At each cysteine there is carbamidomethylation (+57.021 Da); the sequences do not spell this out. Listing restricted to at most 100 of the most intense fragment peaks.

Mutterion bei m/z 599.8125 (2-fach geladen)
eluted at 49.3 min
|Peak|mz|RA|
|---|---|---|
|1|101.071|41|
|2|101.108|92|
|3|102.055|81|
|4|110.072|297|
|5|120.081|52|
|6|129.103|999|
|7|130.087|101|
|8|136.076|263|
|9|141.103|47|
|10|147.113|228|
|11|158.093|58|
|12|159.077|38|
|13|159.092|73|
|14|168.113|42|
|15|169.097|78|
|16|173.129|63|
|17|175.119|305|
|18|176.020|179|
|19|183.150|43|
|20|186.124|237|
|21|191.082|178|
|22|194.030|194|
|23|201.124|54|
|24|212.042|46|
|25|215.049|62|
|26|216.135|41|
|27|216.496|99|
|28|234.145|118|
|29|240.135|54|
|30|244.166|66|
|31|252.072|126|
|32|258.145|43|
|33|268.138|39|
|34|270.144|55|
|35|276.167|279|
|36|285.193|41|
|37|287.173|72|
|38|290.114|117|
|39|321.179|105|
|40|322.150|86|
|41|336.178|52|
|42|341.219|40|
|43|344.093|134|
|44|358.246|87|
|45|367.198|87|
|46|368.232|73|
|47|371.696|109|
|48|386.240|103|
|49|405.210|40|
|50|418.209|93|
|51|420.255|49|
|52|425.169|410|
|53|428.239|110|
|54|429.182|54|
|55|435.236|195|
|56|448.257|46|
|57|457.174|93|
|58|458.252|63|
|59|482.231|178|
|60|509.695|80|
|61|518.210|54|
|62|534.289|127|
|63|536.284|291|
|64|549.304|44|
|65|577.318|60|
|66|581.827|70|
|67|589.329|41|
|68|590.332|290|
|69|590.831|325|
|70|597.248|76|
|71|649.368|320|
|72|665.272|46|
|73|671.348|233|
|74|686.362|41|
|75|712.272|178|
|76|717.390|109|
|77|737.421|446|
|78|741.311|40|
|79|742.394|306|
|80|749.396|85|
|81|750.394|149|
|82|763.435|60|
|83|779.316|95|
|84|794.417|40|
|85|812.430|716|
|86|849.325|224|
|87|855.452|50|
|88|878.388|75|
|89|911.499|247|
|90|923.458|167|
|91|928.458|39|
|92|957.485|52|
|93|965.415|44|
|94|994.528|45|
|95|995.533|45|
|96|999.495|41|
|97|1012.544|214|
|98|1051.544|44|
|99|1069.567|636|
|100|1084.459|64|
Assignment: [-17.0265]-QRVDQALETR
ID confidence: 90%
Competing matches: -
Calculated mass: 1197.6102 Da; Error: +0.2 ppm; Matched intensity: 15%; Taxon: Mus musculus
Assigned peaks:
101.071	immonium Q
102.055	immonium E
158.093	y1-NH3
175.119	y1
268.138	b2
276.167	y2
405.210	y3
482.231	b4
589.329	y5
717.390	y6
794.417	b7
923.458	b8
1069.567	y9-H2O
Looks chimeric with: KGTVYLTPYR, charge 2, m/z 599.33; its peaks: b2 186.124, b3 287.173, b4 386.240, y3 435.236, y4 536.284, b5 549.304, y5 649.368, b7 763.435, y6 812.430, y7 911.499, y8 1012.544

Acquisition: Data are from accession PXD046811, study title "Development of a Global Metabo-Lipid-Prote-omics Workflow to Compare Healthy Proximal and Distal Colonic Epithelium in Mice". The sample was prepared from Mus musculus. The sample: genotype: wild type; health: healthy. Proteins were subjected to digestion with trypsin. Setup: Q Exactive HF-X, HCD.